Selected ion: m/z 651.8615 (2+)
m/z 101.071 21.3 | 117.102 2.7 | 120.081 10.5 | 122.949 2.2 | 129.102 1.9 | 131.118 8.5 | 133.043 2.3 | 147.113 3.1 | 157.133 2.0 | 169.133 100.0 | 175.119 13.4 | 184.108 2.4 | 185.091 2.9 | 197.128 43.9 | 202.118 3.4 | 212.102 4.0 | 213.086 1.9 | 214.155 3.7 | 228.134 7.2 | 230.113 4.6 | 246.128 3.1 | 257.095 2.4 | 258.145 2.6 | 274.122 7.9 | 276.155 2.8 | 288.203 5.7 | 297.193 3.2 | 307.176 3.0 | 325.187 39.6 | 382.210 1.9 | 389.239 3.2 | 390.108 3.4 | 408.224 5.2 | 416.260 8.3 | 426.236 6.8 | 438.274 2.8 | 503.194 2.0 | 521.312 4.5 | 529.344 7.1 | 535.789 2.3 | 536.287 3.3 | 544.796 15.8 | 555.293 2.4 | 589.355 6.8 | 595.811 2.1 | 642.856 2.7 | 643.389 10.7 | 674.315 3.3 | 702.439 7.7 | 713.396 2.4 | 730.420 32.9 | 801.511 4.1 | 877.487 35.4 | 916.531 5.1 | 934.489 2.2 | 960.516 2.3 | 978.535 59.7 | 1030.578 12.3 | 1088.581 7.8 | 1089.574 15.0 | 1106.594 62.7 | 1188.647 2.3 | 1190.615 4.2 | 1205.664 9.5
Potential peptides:
* PVQTFSNLQIR 99%
Molecular formula: C58H95N17O17 | Error: -0.6 ppm | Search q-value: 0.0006 | Species: Homo sapiens | Observed mass: 1301.708 Da | Cleavage: one end was not made by the enzyme
Ion assignments: 175.119 y(1), 288.203 y(2), 416.260 y(3), 529.344 y(4), 643.389 y(5), 730.420 y(6), 877.487 y(7), 978.535 y(8), 1106.594 y(9), 1205.664 y(10), 197.128 b(2), 325.187 b(3), 426.236 b(4), 713.396 y(6)-17, 1088.581 y(9)-18, 1089.574 y(9)-17, 544.796 y(9)-18(2+), 307.176 b(3)-18, 408.224 b(4)-18, 555.293 b(5)-18, 169.133 a(2), 297.193 a(3), 642.856 precursor-18(2+), 202.118 int. QT-28, 212.102 int. QT-18, 228.134 int. VQ, 230.113 int. QT, 101.071 imm(Q), 120.081 imm(F)

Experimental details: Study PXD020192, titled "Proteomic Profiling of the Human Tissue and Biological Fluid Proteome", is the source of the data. The analysed material came from Homo sapiens. Experimental condition: material: medulla oblongata; clinical group: normal. Digest: trypsin. For these measurements the instrument was Q Exactive HF and fragmentation was done by HCD.